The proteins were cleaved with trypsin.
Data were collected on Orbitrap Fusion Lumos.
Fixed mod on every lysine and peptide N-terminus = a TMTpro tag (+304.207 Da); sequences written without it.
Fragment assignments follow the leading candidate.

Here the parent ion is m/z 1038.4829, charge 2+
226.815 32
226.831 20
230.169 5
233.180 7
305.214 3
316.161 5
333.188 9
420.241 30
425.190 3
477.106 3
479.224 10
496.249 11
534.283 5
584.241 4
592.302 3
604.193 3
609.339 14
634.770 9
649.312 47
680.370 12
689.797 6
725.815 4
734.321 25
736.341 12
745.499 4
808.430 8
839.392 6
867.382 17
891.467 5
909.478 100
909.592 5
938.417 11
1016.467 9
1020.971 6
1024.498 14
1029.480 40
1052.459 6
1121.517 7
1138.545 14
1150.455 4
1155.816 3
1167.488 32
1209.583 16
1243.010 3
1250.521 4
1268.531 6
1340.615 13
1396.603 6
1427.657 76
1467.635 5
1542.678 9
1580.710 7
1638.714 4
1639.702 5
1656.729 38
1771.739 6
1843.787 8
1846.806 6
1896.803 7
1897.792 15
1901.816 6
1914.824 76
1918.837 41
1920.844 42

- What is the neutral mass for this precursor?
  Take the m/z, subtract 1.00728, multiply what remains by 2, and you get 2074.951 Da.

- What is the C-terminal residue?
  It is arginine (R).

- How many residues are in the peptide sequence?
  16 residues long.

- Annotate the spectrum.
  333.188 (y3), 496.249 (y4), 609.339 (y5), 680.370 (y6), 808.430 (y7), 909.478 (y8), 1024.498 (y9), 1138.545 (y10), 1209.583 (y11), 1340.615 (y12), 1427.657 (y13), 1542.678 (y14), 1656.729 (y15), 420.241 (b1), 534.283 (b2), 649.312 (b3), 736.341 (b4), 867.382 (b5), 938.417 (b6), 1052.459 (b7), 1167.488 (b8), 1268.531 (b9), 1396.603 (b10), 1467.635 (b11), 1580.710 (b12), 316.161 (y3-17), 479.224 (y4-17), 592.302 (y5-17), 891.467 (y8-18), 1121.517 (y10-17), 1638.714 (y15-18), 1639.702 (y15-17), 1150.455 (b8-17), 1250.521 (b9-18), 839.392 (a5), 1029.480 (precursor-18^2), 305.214 (intact tag)

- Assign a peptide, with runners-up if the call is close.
  DNDSMANDTQALYSAR, 99%